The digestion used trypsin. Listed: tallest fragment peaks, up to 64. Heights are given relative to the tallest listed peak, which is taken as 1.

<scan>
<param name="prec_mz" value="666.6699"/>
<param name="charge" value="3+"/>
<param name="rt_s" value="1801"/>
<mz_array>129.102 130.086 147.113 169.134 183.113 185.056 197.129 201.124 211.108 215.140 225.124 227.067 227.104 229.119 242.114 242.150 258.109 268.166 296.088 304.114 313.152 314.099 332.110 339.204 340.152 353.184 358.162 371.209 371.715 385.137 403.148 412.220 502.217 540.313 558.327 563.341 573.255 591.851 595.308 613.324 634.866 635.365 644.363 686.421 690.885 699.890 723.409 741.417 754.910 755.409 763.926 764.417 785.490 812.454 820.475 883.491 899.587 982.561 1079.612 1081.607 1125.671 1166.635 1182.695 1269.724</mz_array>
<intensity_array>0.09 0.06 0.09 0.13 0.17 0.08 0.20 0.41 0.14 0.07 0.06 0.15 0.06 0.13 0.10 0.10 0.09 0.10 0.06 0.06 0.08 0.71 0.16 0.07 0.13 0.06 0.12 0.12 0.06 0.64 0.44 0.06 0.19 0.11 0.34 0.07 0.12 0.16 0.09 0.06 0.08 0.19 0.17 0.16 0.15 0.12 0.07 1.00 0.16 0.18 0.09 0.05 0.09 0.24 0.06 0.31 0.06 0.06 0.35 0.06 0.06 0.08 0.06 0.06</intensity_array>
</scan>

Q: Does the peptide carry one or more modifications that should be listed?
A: Yes. Modification list: acetylation on the N-terminus.

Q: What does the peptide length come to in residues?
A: Residue count: 21.

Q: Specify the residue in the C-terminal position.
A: Residue: lysine (K).

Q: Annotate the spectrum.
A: y1+ +K at 147.113; y6+ at 644.363; y7+ +P at 741.417; y7++ at 371.209; y8+ +A at 812.454; y9+ +A at 883.491; y10+ +V at 982.561; y11+ +P at 1079.612; y11++ at 540.313; y12+ +S at 1166.635; b3+ +[Acetyl]-SDS at 332.110; b4+ +A at 403.148; b5+ +V at 502.217; b6+ +A at 573.255; y1-H2O+ at 129.102; y1-NH3+ at 130.086; y7-H2O+ at 723.409; b2-H2O+ at 227.067; b3-H2O+ at 314.099; b4-H2O+ at 385.137; a3+ at 304.114; internal PV-CO at 169.134; internal TV-H2O at 183.113; internal PV at 197.129; internal TV at 201.124; internal VE-H2O at 211.108; internal VE at 229.119; internal AVA at 242.150; internal PVA at 268.166; internal PVAA at 339.204; internal PPATVE at 595.308

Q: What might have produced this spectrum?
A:
1. [Acetyl]-SDSAVATSASPVAAPPATVEK (very high)

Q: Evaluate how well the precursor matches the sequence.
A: Calc. m/z 666.6724, error -3.7 ppm.

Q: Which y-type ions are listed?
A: y1, y6, y7, y8, y9, y10, y11 and y12.